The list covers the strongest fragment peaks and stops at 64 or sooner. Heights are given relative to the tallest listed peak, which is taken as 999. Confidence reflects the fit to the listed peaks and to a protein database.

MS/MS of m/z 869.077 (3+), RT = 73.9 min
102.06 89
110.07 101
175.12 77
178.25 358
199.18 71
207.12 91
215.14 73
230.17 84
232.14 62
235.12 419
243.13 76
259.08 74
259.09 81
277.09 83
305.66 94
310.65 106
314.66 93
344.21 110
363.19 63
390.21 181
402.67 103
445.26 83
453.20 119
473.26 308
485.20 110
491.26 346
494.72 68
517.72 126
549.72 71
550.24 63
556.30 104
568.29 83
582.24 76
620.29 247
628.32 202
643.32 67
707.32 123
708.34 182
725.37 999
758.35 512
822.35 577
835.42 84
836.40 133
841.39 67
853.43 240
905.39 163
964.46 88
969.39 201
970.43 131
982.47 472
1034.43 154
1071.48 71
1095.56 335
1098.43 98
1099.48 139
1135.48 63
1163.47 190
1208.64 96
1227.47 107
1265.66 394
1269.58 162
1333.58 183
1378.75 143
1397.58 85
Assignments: {"y1 +R": 175.12, "y2 +G": 232.14, "y4 +SA": 390.21, "y5 +T": 491.26, "y6 +H": 628.32, "y6²⁺": 314.66, "y7 +P": 725.37, "y7²⁺": 363.19, "y8 +Q": 853.43, "y9 +E": 982.47, "y10 +I": 1095.56, "y11 +L": 1208.64, "y12 +G": 1265.66, "y13 +L": 1378.75, "b1 +(+229.16)-N": 344.21, "b2 +E": 473.26, "b3 +M(+15.99)": 620.29, "b4 +S": 707.32, "b5 +D": 822.35, "b6 +M(+15.99)": 969.39, "b7 +E": 1098.43, "b8 +E": 1227.47, "b10 +LG": 1397.58, "y6-H2O²⁺": 305.66, "y7-NH3": 708.34, "y8-H2O": 835.42, "y8-NH3": 836.40, "y9-H2O": 964.46, "b3-CH4SO": 556.30, "b4-CH4SO": 643.32, "b5-CH4SO": 758.35, "b6-CH4SO": 905.39, "b7-CH4SO": 1034.43, "b8-CH4SO": 1163.47, "b10-CH4SO": 1333.58, "a2": 445.26, "int PH-CO": 207.12, "int EL-CO": 215.14, "int PH": 235.12, "int EL": 243.13, "int EM(+15.99)-H2O": 259.08, "int EE": 259.09, "int EM(+15.99)": 277.09, "Imm-E": 102.06, "Imm-H": 110.07, "intact tag": 230.17}
Possible peptides:
* (+229.16)-NEM(+15.99)SDM(+15.99)EELGLIEQPHTSAGR (99%)
Calculated mass: 2604.1999 Da
Matched intensity: 82%
Backbone bonds with an ion: 19 of 20
Observed mass: 2604.209 Da

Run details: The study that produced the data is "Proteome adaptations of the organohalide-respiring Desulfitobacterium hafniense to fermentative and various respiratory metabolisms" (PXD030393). The sample was taken from Desulfitobacterium hafniense DCB-2. The digest was prepared with trypsin. Acquisition: HCD on Orbitrap Fusion Lumos.